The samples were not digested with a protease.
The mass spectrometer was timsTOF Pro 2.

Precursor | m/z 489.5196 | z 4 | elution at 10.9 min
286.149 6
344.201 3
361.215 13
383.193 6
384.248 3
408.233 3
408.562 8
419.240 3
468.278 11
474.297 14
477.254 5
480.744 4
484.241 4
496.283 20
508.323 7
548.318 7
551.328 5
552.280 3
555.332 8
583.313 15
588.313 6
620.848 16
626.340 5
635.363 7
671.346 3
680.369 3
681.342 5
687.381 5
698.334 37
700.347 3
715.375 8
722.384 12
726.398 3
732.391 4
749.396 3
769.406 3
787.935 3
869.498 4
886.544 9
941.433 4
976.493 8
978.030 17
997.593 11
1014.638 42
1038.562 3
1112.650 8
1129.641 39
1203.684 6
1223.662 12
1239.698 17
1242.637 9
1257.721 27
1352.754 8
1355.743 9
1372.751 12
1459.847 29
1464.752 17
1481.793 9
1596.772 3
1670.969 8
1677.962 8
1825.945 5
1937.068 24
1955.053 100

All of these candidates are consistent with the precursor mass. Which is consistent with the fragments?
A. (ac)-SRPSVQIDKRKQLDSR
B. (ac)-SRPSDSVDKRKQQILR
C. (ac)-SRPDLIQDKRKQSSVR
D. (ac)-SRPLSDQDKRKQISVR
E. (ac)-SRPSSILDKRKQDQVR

D - (ac)-SRPLSDQDKRKQISVR.

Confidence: near certain, 99%
Labelled peaks: prec = 1955.053, y8 = 1014.638, y9 = 1129.641, b6 = 698.334, y10 = 1257.721, b4 = 496.283, y10-H2O = 1239.698, b12-NH3 = 1464.752, prec²⁺ = 978.030, y10-NH3²⁺ = 620.848, b5 = 583.313, y4 = 474.297, y3 = 361.215, y11 = 1372.751, y8-NH3 = 997.593, b12 = 1481.793, y11-NH3 = 1355.743, y7 = 886.544, y9-NH3 = 1112.650, b2 = 286.149, b3 = 383.193, b8 = 941.433, b12-H2O²⁺ = 732.391